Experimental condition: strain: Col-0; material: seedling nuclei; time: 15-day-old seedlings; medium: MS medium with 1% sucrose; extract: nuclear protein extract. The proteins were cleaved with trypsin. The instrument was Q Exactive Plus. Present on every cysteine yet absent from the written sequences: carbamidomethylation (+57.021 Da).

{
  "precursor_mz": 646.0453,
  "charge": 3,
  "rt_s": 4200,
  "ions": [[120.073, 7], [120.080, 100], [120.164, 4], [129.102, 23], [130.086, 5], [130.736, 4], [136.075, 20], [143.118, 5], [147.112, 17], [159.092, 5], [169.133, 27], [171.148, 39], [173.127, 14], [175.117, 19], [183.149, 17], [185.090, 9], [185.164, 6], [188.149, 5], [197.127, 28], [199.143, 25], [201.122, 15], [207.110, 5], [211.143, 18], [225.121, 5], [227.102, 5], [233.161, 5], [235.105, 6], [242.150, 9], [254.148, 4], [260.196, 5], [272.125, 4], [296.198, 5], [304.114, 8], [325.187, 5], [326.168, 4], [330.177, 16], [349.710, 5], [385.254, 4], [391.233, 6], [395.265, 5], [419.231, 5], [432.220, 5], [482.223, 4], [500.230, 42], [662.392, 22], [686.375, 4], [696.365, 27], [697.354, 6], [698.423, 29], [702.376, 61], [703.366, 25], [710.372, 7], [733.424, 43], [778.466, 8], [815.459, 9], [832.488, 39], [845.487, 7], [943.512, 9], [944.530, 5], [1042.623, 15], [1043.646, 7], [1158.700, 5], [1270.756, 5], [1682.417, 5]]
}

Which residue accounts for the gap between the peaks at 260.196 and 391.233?
It works out to 131.037, which fits methionine (M) (residue mass 131.040).

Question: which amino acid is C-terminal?
K, that is, lysine.

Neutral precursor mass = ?
Mass (neutral) 1935.114 Da, computed as (m/z − 1.00728) × 3.

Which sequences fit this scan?
VVPVPSSIDPIVAASIMLK
Reliability: 99%
Alternative assignments: none

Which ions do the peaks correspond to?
{"129.102": "y1-H2O", "130.086": "y1-NH3", "147.112": "y1", "171.148": "a2", "199.143": "b2", "242.150": "VAA internal", "260.196": "y2", "272.125": "PSS internal", "296.198": "b3", "326.168": "IDP internal", "391.233": "y3", "395.265": "b4", "500.230": "PSSID internal", "662.392": "y6", "733.424": "y7", "815.459": "y8-NH3", "832.488": "y8", "1042.623": "y10", "1270.756": "y12"}

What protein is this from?
Probable quinone oxidoreductase (At5g61510, A0A5S9YGR8), residues 188 to 206 (shared; other genes: 2).

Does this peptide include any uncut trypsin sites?
No, none.

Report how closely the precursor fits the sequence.
With a calculated m/z of 646.0444, the error comes to +1.3 ppm.

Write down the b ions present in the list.
b2, b3 and b4.